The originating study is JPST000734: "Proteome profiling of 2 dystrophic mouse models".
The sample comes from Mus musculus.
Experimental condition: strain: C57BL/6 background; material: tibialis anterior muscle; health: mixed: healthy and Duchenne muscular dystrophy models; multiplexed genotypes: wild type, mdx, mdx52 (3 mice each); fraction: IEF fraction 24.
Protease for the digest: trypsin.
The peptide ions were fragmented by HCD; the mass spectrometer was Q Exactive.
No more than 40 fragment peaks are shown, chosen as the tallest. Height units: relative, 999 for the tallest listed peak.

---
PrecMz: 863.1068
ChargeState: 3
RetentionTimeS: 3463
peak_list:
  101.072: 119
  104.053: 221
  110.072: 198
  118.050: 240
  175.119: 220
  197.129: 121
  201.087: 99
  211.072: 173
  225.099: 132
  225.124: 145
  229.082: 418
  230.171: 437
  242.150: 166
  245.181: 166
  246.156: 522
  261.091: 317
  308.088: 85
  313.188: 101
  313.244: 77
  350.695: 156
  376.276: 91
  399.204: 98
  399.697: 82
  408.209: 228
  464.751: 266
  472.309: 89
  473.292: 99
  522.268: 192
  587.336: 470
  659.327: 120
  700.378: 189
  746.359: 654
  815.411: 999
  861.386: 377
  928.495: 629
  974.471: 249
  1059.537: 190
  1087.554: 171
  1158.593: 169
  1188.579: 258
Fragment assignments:
mz,ion
815.411,b4
746.359,y6
928.495,b5
246.156,y2
230.171,tag ion
861.386,y7
261.091,ME internal
464.751,b5(2+)
1188.579,b7
974.471,y8
408.209,b4(2+)
104.053,imm. M
175.119,y1
110.072,imm. H
522.268,y4
1059.537,b6
700.378,b3
1087.554,y9
1158.593,y10
242.150,LQ internal
350.695,b3(2+)
225.099,SH internal
659.327,y5
101.072,imm. Q
313.188,LQA internal
201.087,EA internal
399.204,b4-18(2+)
399.697,b4-17(2+)
Proposed peptide: (tmt)-QNK(succ)DLMELQALIDSHFEAR
Certainty: strong
PTMs: a TMT 6/10/11-plex tag on the N-terminus and succinylation on K3
Calculated mass: 2586.2951 Da
Precursor mass error: +1.3 ppm
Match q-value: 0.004
Observed mass: 2586.299 Da
Order not shown by the fragments: Q1-K3, L8-Q9, F16-E17